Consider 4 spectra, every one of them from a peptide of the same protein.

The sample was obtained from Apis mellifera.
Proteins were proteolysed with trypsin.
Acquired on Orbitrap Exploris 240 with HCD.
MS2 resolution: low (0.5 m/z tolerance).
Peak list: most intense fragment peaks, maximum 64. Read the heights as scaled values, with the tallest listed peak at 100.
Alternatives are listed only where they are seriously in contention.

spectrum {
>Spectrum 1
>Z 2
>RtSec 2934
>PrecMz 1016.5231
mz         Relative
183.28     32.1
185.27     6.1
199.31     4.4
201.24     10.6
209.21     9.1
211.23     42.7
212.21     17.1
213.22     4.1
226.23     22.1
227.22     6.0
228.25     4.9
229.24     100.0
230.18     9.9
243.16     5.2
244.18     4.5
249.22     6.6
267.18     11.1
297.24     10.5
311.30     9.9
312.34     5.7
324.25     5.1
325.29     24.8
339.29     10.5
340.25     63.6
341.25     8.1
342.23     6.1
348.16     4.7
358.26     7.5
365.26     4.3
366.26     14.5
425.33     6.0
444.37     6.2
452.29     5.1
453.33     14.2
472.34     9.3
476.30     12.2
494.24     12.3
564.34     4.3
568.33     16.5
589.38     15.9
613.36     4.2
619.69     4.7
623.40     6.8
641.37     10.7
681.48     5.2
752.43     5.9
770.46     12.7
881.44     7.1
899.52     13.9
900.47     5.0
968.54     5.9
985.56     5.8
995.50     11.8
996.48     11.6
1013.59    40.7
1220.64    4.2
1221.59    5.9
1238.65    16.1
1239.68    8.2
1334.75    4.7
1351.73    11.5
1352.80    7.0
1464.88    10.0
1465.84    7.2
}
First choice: EHVQFEENPQILPLEPL
Conf.: 99%
Assigned peaks:
229.24  y2
358.26  y3
568.33  y5
681.48  y6
267.18  b2
366.26  b3
494.24  b4
641.37  b5
770.46  b6
899.52  b7
1013.59  b8
1238.65  b10
1351.73  b11
1464.88  b12
211.23  y2-H2O
340.25  y3-H2O
453.33  y4-H2O
249.22  b2-H2O
348.16  b3-H2O
476.30  b4-H2O
623.40  b5-H2O
752.43  b6-H2O
881.44  b7-H2O
995.50  b8-H2O
1220.64  b10-H2O
1221.59  b10-NH3
1334.75  b11-NH3
613.36  a5
985.56  a8
900.47  b7 isotope
1239.68  b10 isotope
1352.80  b11 isotope
1465.84  b12 isotope

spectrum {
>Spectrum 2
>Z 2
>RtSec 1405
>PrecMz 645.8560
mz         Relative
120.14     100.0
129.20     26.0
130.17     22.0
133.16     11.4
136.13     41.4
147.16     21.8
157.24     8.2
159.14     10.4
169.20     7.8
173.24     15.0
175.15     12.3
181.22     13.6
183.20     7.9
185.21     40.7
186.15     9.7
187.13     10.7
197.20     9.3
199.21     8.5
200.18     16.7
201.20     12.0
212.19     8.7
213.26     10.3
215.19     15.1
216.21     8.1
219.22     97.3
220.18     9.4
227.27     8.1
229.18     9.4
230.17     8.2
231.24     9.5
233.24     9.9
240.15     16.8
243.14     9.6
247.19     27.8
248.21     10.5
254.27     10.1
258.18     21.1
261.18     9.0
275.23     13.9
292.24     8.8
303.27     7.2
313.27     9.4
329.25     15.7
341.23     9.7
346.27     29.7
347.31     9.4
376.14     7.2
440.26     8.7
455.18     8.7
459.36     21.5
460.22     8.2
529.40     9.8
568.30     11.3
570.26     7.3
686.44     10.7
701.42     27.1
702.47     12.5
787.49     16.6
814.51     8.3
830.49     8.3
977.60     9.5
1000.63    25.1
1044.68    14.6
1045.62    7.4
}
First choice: FVEQTNLLAQK
Conf.: 99%
Assigned peaks:
147.16  y1
275.23  y2
346.27  y3
459.36  y4
686.44  y6
787.49  y7
1044.68  y9
247.19  b2
376.14  b3
129.20  y1-H2O
258.18  y2-NH3
329.25  y3-NH3
229.18  b2-H2O
701.42  b6-H2O
814.51  b7-H2O
219.22  a2
460.22  y4 isotope
702.47  b6-H2O isotope
1045.62  y9 isotope

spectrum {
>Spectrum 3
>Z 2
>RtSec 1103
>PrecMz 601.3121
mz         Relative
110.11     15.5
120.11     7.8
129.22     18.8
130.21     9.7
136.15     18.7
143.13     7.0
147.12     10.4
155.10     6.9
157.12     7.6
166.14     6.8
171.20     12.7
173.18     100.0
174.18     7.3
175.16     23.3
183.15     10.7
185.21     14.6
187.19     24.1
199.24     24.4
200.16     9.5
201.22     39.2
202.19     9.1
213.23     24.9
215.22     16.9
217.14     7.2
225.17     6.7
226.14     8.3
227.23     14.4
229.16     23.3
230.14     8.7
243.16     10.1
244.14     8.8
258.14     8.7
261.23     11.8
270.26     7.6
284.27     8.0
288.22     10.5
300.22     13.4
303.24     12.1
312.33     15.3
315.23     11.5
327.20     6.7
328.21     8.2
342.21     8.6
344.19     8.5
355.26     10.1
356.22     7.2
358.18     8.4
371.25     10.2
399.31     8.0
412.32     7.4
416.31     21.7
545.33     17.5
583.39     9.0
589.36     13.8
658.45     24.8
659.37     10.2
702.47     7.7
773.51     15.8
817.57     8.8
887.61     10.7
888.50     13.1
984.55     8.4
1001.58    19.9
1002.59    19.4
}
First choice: SLNNDLEIQR
Conf.: 99%
Assigned peaks:
175.16  y1
303.24  y2
416.31  y3
545.33  y4
658.45  y5
773.51  y6
887.61  y7
1001.58  y8
201.22  b2
315.23  b3
157.12  y1-H2O
399.31  y3-NH3
984.55  y8-NH3
183.15  b2-H2O
412.32  b4-NH3
173.18  a2
659.37  y5 isotope

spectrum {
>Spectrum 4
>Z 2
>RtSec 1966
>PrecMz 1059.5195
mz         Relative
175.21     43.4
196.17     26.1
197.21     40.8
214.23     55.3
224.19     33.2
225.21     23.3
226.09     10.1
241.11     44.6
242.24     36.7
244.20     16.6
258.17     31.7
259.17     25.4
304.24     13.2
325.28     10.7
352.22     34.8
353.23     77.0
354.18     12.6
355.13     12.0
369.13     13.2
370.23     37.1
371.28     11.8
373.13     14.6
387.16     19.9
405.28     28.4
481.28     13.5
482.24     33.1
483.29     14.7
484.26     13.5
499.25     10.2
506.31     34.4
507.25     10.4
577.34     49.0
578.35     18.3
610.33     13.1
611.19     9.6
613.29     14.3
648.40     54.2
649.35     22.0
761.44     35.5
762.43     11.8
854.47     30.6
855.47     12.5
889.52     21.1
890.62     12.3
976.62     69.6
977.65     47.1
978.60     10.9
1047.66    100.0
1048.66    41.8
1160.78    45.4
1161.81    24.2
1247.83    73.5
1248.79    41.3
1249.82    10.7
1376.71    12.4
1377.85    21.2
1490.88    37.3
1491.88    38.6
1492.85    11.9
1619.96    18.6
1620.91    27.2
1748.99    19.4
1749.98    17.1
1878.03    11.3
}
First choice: QLQEENESLASQLAATTER
Conf.: 99%
Assigned peaks:
175.21  y1
304.24  y2
405.28  y3
506.31  y4
577.34  y5
648.40  y6
761.44  y7
889.52  y8
976.62  y9
1047.66  y10
1160.78  y11
1247.83  y12
1376.71  y13
1490.88  y14
1619.96  y15
1748.99  y16
370.23  b3
499.25  b4
224.19  b2-H2O
352.22  b3-H2O
353.23  b3-NH3
481.28  b4-H2O
482.24  b4-NH3
610.33  b5-H2O
854.47  b7-NH3
214.23  a2
354.18  b3-NH3 isotope
371.28  b3 isotope
483.29  b4-NH3 isotope
507.25  y4 isotope
578.35  y5 isotope
649.35  y6 isotope
762.43  y7 isotope
855.47  b7-NH3 isotope
890.62  y8 isotope
977.65  y9 isotope
1048.66  y10 isotope
1161.81  y11 isotope
1248.79  y12 isotope
1491.88  y14 isotope
1749.98  y16 isotope

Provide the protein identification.
Kinectin isoform X1 (LOC409414, A0A7M7L2R2).

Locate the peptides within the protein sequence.
EHVQFEENPQILPLEPL (85-101), QLQEENESLASQLAATTER (782-800), FVEQTNLLAQK (820-830), SLNNDLEIQR (871-880).

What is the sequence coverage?
Covered residues: 57/1272 (4%).